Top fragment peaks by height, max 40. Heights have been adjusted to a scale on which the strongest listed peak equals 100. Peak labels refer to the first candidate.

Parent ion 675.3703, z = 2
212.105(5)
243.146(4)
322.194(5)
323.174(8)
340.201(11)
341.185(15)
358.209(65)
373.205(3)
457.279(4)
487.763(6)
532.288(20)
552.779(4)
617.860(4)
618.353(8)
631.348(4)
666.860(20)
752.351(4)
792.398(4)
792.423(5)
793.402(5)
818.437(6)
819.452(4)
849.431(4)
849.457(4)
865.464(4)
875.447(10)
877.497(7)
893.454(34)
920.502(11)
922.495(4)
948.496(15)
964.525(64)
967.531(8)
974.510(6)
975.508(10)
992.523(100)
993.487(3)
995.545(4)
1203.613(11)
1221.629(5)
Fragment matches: 992.523 (b8), 358.209 (y3), 964.525 (a8), 893.454 (b7), 532.288 (b4), 666.860 (prec-NH3²⁺), 341.185 (y3-NH3), 340.201 (y3-H2O), 1203.613 (b10), 975.508 (b8-NH3), 875.447 (b7-H2O), 974.510 (b8-H2O), 487.763 (b8-H2O²⁺), 818.437 (y7), 212.105 (int. PN), 792.398 (b6), 457.279 (y4), 617.860 (y10²⁺), 243.146 (y2-H2O)
Match: DFLRPYTVPNK, probability 0.99
PTMs: none; Molecular formula: C63H96N16O17; Calculated mass: 1348.7139 Da; Mass error: +9.0 ppm; Bond coverage: 6 of 10; From protein: Proteasome subunit beta type-7 (PSMB7, Q99436); Neutral mass: 1348.726 Da; Cleavage: one end was not made by the enzyme; Stretches of unproven order: F2-R4, P5-Y6, P9-N10

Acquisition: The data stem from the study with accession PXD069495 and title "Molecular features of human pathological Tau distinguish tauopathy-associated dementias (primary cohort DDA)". The origin of the sample is Homo sapiens. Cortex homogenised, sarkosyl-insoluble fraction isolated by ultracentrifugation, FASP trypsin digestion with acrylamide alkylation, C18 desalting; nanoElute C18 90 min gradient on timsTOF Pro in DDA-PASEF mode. The sample: material: cerebral cortex; clinical group: chronic traumatic encephalopathy; extract: sarkosyl-insoluble fraction. Digest: trypsin. Analysis was carried out on timsTOF Pro.